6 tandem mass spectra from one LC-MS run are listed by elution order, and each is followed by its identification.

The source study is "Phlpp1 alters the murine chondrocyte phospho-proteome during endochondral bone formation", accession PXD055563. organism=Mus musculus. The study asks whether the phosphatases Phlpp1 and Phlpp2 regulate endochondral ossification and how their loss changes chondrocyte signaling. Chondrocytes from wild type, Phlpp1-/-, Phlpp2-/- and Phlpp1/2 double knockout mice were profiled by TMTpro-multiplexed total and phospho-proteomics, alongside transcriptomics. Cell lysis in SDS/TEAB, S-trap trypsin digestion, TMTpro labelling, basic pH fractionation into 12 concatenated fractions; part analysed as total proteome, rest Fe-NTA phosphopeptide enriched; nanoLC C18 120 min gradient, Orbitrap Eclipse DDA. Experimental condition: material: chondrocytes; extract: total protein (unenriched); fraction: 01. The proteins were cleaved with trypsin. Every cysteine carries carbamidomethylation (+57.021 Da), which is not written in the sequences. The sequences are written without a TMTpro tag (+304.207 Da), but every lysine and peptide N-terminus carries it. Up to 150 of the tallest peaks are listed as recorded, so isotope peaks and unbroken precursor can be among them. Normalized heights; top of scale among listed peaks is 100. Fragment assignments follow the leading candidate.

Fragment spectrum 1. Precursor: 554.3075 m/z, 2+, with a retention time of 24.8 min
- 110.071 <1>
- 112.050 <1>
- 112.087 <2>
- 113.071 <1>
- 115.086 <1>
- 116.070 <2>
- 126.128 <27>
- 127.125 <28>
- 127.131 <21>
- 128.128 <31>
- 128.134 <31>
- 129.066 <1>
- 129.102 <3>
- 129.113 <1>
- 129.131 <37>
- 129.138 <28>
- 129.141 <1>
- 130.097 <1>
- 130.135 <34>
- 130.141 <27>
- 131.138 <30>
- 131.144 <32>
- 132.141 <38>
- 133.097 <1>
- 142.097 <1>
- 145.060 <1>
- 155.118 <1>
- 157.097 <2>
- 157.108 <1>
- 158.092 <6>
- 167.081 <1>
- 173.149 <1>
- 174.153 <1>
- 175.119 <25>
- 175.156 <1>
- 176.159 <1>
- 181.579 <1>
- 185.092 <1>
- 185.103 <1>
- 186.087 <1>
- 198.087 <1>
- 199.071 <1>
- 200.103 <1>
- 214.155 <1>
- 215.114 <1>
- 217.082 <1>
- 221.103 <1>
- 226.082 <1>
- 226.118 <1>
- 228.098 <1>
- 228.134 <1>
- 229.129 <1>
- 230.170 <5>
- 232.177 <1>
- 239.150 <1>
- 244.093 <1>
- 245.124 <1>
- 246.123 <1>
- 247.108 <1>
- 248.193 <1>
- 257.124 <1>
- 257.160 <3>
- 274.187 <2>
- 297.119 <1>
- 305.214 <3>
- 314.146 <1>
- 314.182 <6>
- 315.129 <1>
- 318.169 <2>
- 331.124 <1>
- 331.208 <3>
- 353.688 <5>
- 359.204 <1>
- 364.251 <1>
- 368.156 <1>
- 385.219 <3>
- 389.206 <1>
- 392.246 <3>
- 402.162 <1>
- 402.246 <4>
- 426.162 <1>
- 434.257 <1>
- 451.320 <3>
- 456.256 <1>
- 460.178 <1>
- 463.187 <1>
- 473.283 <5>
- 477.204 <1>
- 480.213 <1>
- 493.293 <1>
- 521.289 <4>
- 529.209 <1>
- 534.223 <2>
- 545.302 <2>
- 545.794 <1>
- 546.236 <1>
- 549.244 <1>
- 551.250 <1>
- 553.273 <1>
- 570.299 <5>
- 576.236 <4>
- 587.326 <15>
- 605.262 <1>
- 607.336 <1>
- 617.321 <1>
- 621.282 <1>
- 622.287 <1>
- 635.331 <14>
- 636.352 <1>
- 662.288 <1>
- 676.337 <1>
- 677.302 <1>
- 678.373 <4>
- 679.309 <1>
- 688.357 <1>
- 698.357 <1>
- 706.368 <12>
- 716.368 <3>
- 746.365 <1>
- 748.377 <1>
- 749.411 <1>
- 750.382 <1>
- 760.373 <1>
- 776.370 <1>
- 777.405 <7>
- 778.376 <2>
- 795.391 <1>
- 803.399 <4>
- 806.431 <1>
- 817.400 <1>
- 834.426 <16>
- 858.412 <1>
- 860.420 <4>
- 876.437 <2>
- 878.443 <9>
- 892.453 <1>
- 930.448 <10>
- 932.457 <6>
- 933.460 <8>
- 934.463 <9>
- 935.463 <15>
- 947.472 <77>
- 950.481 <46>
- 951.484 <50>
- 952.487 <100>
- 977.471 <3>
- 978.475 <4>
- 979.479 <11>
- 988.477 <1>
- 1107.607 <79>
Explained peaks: y1 175.119, y2 274.187, y3 331.208, y4 402.246, y5 473.283, y6 587.326, y7 716.368, b1 392.246, b2 521.289, b3 635.331, b4 706.368, b5 777.405, b6 834.426, y1-H2O 157.108, y1-NH3 158.092, y2-NH3 257.160, y3-NH3 314.182, y4-NH3 385.219, y5-NH3 456.256, y6-NH3 570.299, y7-H2O 698.357, b3-H2O 617.321, b4-H2O 688.357, b5-NH3 760.373, b6-NH3 817.400, a1 364.251, a2 493.293, a3 607.336, a4 678.373, a5 749.411, a6 806.431, parent-H2O++ 545.302, parent-NH3++ 545.794, parent 1107.607, int(AAG) 200.103, int(AGV) 228.134, int(NAA) 257.124, int(ENA-H2O) 297.119, int(NAAG) 314.146, int(ENA) 315.129, Imm-R-NH3 112.087, Imm-R 129.113, tag ion 305.214, reporter 126.128, reporter 127.125, reporter 127.131, reporter 128.128, reporter 128.134, reporter 129.131, reporter 129.138, reporter 129.141, reporter 130.135, reporter 130.141, reporter 131.138, reporter 131.144, reporter 132.141
Best candidate: SENAAGVR 0.99
Bond coverage: 7 of 7; Protein: Exosome complex component 10 (Exosc10, P56960); Organism: Mus musculus

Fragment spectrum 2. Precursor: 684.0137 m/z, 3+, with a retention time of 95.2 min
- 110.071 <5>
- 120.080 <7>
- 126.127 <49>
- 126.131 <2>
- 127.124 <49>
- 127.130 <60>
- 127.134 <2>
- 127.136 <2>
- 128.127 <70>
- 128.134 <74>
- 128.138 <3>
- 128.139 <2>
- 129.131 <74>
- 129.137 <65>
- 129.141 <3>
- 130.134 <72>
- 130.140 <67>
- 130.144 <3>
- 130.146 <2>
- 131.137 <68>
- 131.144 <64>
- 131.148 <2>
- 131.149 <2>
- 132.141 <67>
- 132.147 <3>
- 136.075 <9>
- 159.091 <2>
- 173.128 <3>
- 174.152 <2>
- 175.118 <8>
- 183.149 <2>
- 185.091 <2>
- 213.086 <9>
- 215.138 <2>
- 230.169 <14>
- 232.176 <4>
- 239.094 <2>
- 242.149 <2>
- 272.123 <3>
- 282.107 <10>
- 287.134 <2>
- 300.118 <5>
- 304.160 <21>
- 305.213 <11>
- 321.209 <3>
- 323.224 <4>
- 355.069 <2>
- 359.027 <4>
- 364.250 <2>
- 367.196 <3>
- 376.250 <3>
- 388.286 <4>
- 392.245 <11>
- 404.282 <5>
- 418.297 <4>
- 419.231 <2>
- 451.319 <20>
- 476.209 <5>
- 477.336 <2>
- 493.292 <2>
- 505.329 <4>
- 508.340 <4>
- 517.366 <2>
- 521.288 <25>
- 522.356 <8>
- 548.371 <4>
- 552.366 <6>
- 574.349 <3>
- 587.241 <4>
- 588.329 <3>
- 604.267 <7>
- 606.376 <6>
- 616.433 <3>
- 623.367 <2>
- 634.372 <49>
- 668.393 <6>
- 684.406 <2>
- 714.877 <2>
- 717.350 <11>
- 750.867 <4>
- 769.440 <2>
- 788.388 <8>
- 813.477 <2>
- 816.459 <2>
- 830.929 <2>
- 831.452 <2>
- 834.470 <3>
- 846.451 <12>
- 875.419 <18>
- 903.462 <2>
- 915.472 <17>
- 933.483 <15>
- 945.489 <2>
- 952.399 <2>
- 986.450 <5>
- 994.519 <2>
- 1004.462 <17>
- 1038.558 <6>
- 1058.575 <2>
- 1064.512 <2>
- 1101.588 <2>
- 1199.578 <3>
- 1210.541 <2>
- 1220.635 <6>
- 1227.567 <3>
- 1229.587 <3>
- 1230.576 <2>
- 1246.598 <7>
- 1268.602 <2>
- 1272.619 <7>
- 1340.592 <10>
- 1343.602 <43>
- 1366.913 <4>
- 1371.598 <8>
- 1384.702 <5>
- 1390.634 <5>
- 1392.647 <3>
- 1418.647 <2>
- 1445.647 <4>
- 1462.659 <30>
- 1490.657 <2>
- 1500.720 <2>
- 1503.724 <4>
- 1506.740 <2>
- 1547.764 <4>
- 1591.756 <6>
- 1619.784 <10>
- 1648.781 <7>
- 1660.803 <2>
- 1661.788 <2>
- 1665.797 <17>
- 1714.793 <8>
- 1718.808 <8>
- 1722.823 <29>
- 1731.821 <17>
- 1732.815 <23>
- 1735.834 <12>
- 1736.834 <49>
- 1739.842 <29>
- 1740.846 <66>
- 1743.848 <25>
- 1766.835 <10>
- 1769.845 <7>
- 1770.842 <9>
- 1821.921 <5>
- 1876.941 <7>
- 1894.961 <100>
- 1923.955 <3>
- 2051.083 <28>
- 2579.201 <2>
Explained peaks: y1 175.118, y2 304.160, y4 476.209, y5 604.267, y6 717.350, y7 788.388, y8 875.419, y9 1004.462, b1 392.245, b2 521.288, b3 634.372, b5 846.451, b6 933.483, y2-NH3 287.134, y5-NH3 587.241, y9-H2O 986.450, b6-H2O 915.472, a1 364.250, a2 493.292, a3 606.376, int(PDS-H2O) 282.107, int(PDS) 300.118, tag ion 305.213, reporter 126.127, reporter 126.131, reporter 127.124, reporter 127.130, reporter 127.134, reporter 127.136, reporter 128.127, reporter 128.134, reporter 128.138, reporter 128.139, reporter 129.131, reporter 129.137, reporter 129.141, reporter 130.134, reporter 130.140, reporter 130.144, reporter 130.146, reporter 131.137, reporter 131.144, reporter 131.148, reporter 131.149, reporter 132.141, reporter 132.147
Best candidate: SELPDSIESALQGDER 0.99
Bond coverage: 13 of 15; Protein: E3 ubiquitin-protein ligase HECTD1 (Hectd1, Q69ZR2); Organism: Mus musculus

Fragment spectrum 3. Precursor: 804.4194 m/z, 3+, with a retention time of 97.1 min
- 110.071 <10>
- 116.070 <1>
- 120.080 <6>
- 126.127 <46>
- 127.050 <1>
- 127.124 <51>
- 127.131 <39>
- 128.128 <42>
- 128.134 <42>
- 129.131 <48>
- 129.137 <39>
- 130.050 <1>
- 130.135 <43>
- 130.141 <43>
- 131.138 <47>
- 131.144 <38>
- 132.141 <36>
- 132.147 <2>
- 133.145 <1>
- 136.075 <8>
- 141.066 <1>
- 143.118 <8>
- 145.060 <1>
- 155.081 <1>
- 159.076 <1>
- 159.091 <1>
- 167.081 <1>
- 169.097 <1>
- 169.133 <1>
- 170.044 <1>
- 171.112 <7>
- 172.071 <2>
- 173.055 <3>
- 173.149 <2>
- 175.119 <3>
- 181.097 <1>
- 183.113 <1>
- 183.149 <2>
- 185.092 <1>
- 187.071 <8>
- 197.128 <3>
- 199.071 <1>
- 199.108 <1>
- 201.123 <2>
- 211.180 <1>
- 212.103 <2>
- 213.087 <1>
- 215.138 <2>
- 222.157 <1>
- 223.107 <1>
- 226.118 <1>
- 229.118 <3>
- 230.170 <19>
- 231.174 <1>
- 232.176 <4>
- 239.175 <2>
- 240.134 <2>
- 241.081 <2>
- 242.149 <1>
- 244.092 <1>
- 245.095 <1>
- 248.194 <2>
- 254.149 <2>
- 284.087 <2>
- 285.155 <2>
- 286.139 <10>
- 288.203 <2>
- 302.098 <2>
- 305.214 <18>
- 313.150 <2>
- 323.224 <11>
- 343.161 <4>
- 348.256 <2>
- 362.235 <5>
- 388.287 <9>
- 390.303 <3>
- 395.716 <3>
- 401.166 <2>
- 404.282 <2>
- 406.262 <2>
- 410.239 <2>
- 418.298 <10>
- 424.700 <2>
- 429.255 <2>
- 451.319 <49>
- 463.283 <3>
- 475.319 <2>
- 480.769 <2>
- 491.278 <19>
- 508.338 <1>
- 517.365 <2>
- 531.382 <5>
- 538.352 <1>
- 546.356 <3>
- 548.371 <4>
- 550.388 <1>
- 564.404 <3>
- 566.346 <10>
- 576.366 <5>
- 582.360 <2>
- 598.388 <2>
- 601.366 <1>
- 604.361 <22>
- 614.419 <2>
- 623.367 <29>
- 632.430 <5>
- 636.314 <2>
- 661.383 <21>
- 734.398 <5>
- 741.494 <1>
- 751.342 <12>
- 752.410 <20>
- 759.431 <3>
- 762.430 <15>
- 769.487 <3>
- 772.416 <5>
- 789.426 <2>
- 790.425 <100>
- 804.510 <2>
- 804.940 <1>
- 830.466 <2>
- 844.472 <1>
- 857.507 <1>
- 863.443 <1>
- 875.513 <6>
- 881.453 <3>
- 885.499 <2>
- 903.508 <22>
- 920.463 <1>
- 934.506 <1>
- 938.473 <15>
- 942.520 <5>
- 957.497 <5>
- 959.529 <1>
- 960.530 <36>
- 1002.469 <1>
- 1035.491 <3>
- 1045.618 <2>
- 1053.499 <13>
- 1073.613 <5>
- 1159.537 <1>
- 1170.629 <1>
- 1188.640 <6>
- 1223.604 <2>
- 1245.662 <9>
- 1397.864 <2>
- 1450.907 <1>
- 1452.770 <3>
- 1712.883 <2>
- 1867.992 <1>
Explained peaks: y1 451.319, y2 566.346, y3 623.367, y4 752.410, y5 881.453, y6 938.473, y7 1053.499, y9 1223.604, b1 362.235, b2 491.278, b3 604.361, b4 661.383, b5 790.425, b6 903.508, b7 960.530, b8 1073.613, b9 1188.640, b10 1245.662, y4-H2O 734.398, y5-H2O 863.443, y6-H2O 920.463, y7-H2O 1035.491, b5-H2O 772.416, b6-H2O 885.499, b7-H2O 942.520, b9-H2O 1170.629, a2 463.283, a3 576.366, a5 762.430, a6 875.513, a8 1045.618, int(LG-CO) 143.118, int(DG-CO) 145.060, int(GE-CO) 159.076, int(LG) 171.112, int(DG) 173.055, int(GE) 187.071, int(LD-CO) 201.123, int(LD) 229.118, int(DGE-H2O) 284.087, int(GLD) 286.139, int(DGE) 302.098, int(GLDG) 343.161, int(DGLD) 401.166, tag ion 305.214, reporter 126.127, reporter 127.124, reporter 127.131, reporter 128.128, reporter 128.134, reporter 129.131, reporter 129.137, reporter 130.135, reporter 130.141, reporter 131.138, reporter 131.144, reporter 132.141, reporter 132.147, reporter 133.145
Best candidate: GELGEIGLDGLDGEEGDK 0.99
Bond coverage: 17 of 17; Protein: Collagen alpha-3(VI) chain (Col6a3, E9PWQ3); Organism: Mus musculus

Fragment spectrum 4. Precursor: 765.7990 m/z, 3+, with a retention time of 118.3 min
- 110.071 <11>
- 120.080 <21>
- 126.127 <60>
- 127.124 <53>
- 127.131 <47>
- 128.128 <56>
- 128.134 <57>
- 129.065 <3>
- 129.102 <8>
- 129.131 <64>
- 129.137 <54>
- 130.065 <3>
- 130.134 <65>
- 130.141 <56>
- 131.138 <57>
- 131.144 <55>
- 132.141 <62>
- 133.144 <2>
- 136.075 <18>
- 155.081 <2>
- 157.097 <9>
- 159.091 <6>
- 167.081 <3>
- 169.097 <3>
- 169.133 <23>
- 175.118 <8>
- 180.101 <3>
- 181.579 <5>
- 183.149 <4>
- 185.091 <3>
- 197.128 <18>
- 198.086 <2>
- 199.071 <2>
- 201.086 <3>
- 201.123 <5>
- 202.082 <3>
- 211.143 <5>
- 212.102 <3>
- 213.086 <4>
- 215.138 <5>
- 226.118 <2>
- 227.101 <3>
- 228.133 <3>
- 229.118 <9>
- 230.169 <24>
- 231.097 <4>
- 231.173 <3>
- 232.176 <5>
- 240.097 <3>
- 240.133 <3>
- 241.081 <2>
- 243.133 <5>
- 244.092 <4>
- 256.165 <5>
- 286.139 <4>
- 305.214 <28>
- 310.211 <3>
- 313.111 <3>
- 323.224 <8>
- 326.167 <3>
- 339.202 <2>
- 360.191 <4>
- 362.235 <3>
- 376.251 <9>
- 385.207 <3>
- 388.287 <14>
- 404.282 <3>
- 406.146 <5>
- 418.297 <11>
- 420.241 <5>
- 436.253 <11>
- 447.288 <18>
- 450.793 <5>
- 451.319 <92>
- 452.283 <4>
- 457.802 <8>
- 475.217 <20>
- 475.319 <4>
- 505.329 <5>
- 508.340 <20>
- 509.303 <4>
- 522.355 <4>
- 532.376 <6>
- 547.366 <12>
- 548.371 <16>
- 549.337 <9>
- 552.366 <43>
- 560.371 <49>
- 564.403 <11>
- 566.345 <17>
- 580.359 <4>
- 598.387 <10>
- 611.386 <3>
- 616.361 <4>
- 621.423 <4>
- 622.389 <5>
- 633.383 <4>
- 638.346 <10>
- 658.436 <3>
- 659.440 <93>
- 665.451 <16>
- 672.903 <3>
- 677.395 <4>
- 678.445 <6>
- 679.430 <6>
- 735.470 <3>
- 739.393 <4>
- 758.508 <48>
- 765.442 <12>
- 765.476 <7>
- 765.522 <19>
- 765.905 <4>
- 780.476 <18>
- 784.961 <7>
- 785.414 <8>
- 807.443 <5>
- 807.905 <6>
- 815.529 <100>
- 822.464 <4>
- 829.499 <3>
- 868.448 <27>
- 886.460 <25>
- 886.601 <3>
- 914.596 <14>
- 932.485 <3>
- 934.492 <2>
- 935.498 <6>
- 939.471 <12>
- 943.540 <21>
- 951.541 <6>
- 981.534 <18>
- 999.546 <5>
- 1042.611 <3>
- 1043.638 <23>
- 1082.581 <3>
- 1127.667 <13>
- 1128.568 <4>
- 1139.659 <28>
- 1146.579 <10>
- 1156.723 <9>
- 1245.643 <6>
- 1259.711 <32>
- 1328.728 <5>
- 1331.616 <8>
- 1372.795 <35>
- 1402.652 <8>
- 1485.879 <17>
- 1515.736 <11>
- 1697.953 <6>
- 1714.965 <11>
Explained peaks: y1 451.319, y2 552.366, y3 665.451, y4 780.476, y5 943.540, y6 1042.611, y7 1139.659, b1 376.251, b2 447.288, b3 560.371, b4 659.440, b5 758.508, b6 815.529, b7 914.596, b8 1043.638, b9 1156.723, a3 532.376, a7 886.601, int(VG-CO) 129.102, int(VG) 157.097, int(PV-CO) 169.133, int(LP-CO) 183.149, int(PV) 197.128, int(VE-CO) 201.123, int(LP) 211.143, int(IT) 215.138, int(VE) 229.118, int(EL) 243.133, int(VVG) 256.165, int(GVE) 286.139, int(LPV) 310.211, int(PVY) 360.191, int(VGVE) 385.207, int(PVYD) 475.217, Imm-Y 136.075, tag ion 305.214, reporter 126.127, reporter 127.124, reporter 127.131, reporter 128.128, reporter 128.134, reporter 129.131, reporter 129.137, reporter 130.134, reporter 130.141, reporter 131.138, reporter 131.144, reporter 132.141, reporter 133.144
Best candidate: AAIVVGVELPVYDITK 0.99
Bond coverage: 15 of 15

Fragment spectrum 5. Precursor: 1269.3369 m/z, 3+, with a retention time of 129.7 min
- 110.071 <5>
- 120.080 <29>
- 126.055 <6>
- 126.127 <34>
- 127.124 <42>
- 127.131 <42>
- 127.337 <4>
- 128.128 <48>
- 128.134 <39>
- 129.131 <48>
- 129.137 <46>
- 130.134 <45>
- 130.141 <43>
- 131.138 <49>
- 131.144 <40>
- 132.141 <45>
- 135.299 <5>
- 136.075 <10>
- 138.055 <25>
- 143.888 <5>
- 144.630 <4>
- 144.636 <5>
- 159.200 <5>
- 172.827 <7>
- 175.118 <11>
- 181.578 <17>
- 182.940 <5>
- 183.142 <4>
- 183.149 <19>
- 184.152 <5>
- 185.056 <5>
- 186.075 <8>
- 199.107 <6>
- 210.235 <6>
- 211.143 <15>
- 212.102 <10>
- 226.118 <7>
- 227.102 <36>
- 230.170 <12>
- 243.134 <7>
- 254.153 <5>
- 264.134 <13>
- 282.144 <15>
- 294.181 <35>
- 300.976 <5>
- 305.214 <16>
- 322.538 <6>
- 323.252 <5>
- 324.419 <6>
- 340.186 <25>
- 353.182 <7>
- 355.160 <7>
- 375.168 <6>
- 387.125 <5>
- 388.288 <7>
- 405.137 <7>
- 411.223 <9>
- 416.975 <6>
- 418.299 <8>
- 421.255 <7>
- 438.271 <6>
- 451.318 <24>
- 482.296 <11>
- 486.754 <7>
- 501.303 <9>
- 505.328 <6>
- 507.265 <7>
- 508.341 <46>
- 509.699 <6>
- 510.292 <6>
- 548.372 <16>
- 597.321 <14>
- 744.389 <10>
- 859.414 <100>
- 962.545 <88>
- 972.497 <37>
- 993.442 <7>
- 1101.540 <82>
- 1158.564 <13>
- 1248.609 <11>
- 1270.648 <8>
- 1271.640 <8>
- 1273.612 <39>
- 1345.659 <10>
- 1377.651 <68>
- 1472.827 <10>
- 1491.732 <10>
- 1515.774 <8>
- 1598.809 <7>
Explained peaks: y1 451.318, y2 508.341, y6 962.545, b2 597.321, b3 744.389, b4 859.414, b5 972.497, b6 1101.540, b7 1248.609, b8 1377.651, int(IP-CO) 183.149, int(PT) 199.107, int(IP) 211.143, int(PE) 227.102, int(IE) 243.134, int(EIP) 340.186, int(APEI) 411.223, int(PEIAV) 510.292, Imm-F 120.080, Imm-Y 136.075, tag ion 305.214, reporter 126.127, reporter 127.124, reporter 127.131, reporter 128.128, reporter 128.134, reporter 129.131, reporter 129.137, reporter 130.134, reporter 130.141, reporter 131.138, reporter 131.144, reporter 132.141, int(IP-CO) 13C 184.152
Best candidate: YEFDIEFEIPITYPTTAPEIAVPELDGK 0.90
Bond coverage: 10 of 27; Protein: Ubiquitin-fold modifier-conjugating enzyme 1 (Ufc1, Q9CR09); Organism: Mus musculus

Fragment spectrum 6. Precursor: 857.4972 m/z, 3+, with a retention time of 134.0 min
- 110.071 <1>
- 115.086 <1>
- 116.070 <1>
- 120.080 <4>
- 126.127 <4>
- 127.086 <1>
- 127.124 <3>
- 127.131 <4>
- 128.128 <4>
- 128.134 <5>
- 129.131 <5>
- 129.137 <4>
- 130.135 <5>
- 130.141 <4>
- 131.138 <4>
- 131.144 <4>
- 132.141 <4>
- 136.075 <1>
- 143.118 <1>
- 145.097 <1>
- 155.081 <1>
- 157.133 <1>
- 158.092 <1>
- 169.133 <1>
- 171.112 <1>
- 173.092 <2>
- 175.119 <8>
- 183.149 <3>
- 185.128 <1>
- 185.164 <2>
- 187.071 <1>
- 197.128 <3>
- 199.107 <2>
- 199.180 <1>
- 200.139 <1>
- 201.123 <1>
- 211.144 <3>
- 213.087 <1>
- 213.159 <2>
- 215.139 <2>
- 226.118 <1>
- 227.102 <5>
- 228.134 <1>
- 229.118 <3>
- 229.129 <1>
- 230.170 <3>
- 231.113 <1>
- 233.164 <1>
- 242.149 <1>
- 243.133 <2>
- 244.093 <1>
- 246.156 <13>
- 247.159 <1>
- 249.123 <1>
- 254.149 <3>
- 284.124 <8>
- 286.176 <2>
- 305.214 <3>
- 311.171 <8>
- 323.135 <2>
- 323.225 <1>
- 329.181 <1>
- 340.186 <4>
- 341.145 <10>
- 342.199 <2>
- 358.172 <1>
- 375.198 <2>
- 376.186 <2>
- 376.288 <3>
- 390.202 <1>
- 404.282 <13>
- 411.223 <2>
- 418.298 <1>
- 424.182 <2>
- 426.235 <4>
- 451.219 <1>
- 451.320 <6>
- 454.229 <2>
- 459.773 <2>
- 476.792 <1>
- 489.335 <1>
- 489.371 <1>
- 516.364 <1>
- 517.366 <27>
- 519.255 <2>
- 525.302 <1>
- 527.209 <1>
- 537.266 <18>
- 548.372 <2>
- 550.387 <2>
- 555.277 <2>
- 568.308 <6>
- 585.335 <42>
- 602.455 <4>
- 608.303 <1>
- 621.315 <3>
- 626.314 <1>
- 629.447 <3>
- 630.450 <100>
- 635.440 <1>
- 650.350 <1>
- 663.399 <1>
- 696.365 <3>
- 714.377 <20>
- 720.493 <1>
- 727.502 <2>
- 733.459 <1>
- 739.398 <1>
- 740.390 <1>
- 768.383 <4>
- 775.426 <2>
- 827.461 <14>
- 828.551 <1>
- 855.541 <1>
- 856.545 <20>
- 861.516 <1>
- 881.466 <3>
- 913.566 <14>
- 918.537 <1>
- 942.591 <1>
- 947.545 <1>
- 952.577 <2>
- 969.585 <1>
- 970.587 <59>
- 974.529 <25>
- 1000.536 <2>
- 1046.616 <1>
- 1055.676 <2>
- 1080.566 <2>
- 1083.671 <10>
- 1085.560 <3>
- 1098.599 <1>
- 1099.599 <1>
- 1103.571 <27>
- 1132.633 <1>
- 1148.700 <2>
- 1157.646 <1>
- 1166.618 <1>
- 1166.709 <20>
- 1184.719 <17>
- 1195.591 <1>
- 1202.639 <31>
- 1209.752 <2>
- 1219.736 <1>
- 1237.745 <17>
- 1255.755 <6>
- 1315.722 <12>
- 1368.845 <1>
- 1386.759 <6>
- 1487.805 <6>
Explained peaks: y1 175.119, y2 246.156, y3 375.198, y5 585.335, y6 714.377, y7 827.461, y8 974.529, y9 1103.571, y10 1202.639, y11 1315.722, y12 1386.759, y13 1487.805, b1 404.282, b2 517.366, b3 630.450, b4 727.502, b6 913.566, b7 970.587, b8 1083.671, b9 1184.719, b10 1255.755, b11 1368.845, y1-NH3 158.092, y2-NH3 229.129, y3-NH3 358.172, y5-NH3 568.308, y6-H2O 696.365, y9-H2O 1085.560, b7-H2O 952.577, b9-H2O 1166.709, b10-H2O 1237.745, a1 376.288, a2 489.371, a3 602.455, a7 942.591, a8 1055.676, int(GI-CO) 143.118, int(TA-CO) 145.097, int(TA-H2O) 155.081, int(AI-CO) 157.133, int(GI) 171.112, int(TA) 173.092, int(LP-CO) 183.149, int(AI) 185.128, int(IV-CO) 185.164, int(EG) 187.071, int(IT-H2O) 197.128, int(PE-CO) 199.107, int(VE-CO) 201.123, int(LP) 211.144, int(IV) 213.159, int(IT) 215.139, int(PE) 227.102, int(GGI) 228.134, int(VE) 229.118, int(LE) 243.133, int(EGG) 244.093, int(PEG) 284.124, int(ITA) 286.176, int(GGIT) 329.181, int(LPE) 340.186, int(PEGG) 341.145, int(IVE) 342.199, int(VEF) 376.186, int(EFL) 390.202, int(PLEA) 411.223, int(PEGGI) 454.229, int(PEGGIT) 555.277, Imm-F 120.080, tag ion 305.214, reporter 126.127, reporter 127.124, reporter 127.131, reporter 128.128, reporter 128.134, reporter 129.131, reporter 129.137, reporter 130.135, reporter 130.141, reporter 131.138, reporter 131.144, reporter 132.141, y2 13C 247.159
Best candidate: VLLPEGGITAIVEFLEPLEAR 0.99
Bond coverage: 18 of 20; Protein: Probable RNA-binding protein 19 (Rbm19, Q8R3C6); Organism: Mus musculus